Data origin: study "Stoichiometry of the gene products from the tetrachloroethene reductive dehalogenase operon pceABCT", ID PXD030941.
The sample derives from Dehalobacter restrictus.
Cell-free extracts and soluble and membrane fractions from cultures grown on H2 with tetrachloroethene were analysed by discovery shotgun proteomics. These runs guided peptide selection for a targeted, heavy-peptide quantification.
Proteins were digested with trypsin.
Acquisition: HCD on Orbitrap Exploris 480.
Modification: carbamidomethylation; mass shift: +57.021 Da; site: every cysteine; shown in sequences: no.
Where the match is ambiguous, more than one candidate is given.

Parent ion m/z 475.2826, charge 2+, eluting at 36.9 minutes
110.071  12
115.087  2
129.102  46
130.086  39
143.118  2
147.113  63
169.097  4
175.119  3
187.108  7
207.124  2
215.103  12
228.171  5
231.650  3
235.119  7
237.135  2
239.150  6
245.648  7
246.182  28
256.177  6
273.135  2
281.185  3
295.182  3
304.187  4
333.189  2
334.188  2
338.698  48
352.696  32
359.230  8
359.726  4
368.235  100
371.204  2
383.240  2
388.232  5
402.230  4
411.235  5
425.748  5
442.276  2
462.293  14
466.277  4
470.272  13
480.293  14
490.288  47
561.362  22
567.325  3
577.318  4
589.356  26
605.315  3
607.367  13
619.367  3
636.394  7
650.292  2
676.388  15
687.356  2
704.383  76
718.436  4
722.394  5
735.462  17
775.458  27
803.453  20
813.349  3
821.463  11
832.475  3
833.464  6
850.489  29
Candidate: VDVRPHVK
Estimated confidence: almost certain
Elemental formula: C42H72N14O11
Error: +0.2 ppm
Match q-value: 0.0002
Protein match: Pyruvate, phosphate dikinase (GQ588_03370, A0A857DGC1)
Protein's organism: Dehalobacter restrictus
Precursor neutral mass: 948.551 Da
Specificity: one end was not made by the enzyme
Ions assigned:
147.11 y1
246.18 y2
383.24 y3
480.29 y4
636.39 y5
735.46 y6
368.24 y6²⁺
850.49 y7
425.75 y7²⁺
215.10 b2
470.27 b4
567.33 b5
704.38 b6
352.70 b6²⁺
803.45 b7
402.23 b7²⁺
129.10 y1-H2O
130.09 y1-NH3
228.17 y2-H2O
619.37 y5-NH3
718.44 y6-NH3
359.73 y6-NH3²⁺
832.48 y7-H2O
833.46 y7-NH3
687.36 b6-NH3
187.11 a2
442.28 a4
676.39 a6
775.46 a7
466.28 p-H2O²⁺
207.12 internal PH-CO
235.12 internal PH
237.14 internal HV
256.18 internal VR
334.19 internal PHV
371.20 internal DVR
490.29 internal VRPH
110.07 immonium H